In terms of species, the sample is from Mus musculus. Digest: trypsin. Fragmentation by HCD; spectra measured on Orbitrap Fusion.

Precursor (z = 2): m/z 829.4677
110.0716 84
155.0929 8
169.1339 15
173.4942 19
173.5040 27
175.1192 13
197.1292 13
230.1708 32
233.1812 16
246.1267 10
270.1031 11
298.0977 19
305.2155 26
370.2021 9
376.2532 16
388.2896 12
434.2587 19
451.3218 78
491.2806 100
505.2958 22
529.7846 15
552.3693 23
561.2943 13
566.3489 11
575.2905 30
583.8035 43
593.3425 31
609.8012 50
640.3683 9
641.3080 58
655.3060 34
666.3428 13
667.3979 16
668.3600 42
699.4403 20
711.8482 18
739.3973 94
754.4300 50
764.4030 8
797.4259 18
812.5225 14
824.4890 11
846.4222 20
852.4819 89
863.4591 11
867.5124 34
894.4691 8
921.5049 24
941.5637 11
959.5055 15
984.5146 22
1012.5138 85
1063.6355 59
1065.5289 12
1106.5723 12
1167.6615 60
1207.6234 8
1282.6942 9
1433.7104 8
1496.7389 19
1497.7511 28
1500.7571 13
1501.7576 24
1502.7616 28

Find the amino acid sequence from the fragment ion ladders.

The 2+ precursor at m/z 829.4677 corresponds to a neutral mass of 1656.921 Da.

The y series is read from the C-terminus and starts from water plus a proton (19.018):
y1 451.3218: +432.3040 = K(+304.21)
y2 552.3693: +101.0475 = T
y3 699.4403: +147.0710 = F
y4 812.5225: +113.0822 = L/I
y5 941.5637: +129.0412 = E
y7 1167.6615: +226.0978 = a gap (could be E + P, in either order)
y8 1282.6942: +115.0327 = D
Gap from the last y ion to MH+: 375.23 = A with the terminal +304.21

Starting from a proton (1.007), the b series reads from the N-terminus:
b1 376.2532: +375.2459 = A with the terminal +304.21
b2 491.2806: +115.0274 = D
b? 846.4222: +355.1416 = an unread stretch
b? 959.5055: +113.0833 = L/I
b? 1106.5723: +147.0668 = F
b? 1207.6234: +101.0511 = T
From the final b ion to the full peptide (MH+, water subtracted): 432.29 = K(+304.21)

Putting the steps together: [TMTpro]-AD{226.0978}ELFTK[TMTpro]. This is not a full sequence. Any L could be I.

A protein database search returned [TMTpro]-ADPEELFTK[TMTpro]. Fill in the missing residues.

PE weighs 226.095, for the gap of 226.0978.
Its calculated mass is 1656.922 Da, and the precursor gives 1656.921.

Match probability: 99%
Assigned peaks: 305.2155 is tag ion | 376.2532 is b1 | 451.3218 is y1 | 491.2806 is b2 | 552.3693 is y2 | 699.4403 is y3 | 812.5225 is y4 | 846.4222 is b5 | 941.5637 is y5 | 959.5055 is b6 | 1106.5723 is b7 | 1167.6615 is y7 | 1207.6234 is b8 | 1282.6942 is y8
Probably mixed in: [TMTpro]-EAYALC[Carbamidomethyl]HC[Carbamidomethyl]LPVLSTDK[TMTpro], charge 3, m/z 829.11; its peaks: 505.2958 is b2 | 566.3489 is y2 | 667.3979 is y3 | 668.3600 is b3 | 739.3973 is b4 | 754.4300 is y4 | 852.4819 is b5 | 867.5124 is y5 | 1012.5138 is b6 | 1063.6355 is y7